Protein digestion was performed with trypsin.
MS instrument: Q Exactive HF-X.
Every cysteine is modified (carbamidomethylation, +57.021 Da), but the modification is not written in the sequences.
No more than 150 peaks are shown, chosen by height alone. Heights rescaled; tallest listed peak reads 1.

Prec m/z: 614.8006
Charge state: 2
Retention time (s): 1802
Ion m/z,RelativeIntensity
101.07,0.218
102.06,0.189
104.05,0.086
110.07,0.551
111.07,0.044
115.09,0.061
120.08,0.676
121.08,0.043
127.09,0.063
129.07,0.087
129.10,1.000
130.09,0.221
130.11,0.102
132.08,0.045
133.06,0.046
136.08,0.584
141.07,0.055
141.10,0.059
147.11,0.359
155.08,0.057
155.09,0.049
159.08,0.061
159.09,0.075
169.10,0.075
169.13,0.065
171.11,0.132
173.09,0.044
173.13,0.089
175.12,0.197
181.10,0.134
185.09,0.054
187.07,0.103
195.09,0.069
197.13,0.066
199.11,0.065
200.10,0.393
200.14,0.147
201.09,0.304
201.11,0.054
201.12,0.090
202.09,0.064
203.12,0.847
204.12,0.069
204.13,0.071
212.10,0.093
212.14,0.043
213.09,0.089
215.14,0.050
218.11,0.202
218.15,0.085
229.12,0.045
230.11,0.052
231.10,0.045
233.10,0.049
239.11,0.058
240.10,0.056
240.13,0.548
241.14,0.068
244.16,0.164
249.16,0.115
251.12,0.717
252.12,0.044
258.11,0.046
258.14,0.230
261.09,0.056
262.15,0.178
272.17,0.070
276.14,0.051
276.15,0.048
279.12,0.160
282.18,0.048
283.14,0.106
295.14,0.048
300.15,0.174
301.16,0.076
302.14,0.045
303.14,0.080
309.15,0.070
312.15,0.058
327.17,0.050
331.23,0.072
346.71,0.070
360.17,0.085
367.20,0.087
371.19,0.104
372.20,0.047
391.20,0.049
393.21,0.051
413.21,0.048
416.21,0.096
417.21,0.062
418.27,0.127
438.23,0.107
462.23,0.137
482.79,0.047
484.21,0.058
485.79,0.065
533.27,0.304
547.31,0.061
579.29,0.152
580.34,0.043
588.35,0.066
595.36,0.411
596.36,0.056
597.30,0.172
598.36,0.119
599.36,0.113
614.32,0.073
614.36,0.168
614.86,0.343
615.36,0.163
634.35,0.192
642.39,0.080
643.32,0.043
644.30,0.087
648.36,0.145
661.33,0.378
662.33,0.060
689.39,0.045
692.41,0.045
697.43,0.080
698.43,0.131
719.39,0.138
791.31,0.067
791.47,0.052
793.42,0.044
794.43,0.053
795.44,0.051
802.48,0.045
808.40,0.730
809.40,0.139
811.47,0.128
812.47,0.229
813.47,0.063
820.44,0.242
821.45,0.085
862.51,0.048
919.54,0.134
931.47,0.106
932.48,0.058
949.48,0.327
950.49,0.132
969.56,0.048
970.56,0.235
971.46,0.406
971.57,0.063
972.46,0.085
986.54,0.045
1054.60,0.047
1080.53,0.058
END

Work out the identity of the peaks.
y1 +R (175.12) | y2 +S (262.15) | y3 +E (391.20) | y4 +A (462.23) | y5 +A (533.27) | y6 +Q (661.33) | y7 +F (808.40) | y8 +Y (971.46) | b3 +GSL (258.14) | y6-18 (643.32) | y6-17 (644.30) | b3-18 (240.13) | immonium Q (101.07) | immonium E (102.06) | immonium F (120.08) | immonium Y (136.08) | immonium F M+1 (121.08) | b3-18 M+1 (241.14) | y6 M+1 (662.33) | y7 M+1 (809.40) | y8 M+1 (972.46)

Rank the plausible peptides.
GSLYFQAAESR - firm
Probably co-isolated: FMETATESLAK (2+), giving y1 (147.11) | y2 (218.15) | b2 (279.12) | y3 (331.23) | y4 (418.27) | y5 (547.31) | y6 (648.36) | y7 (719.39) | y8 (820.44) | y9 (949.48) | y10 (1080.53)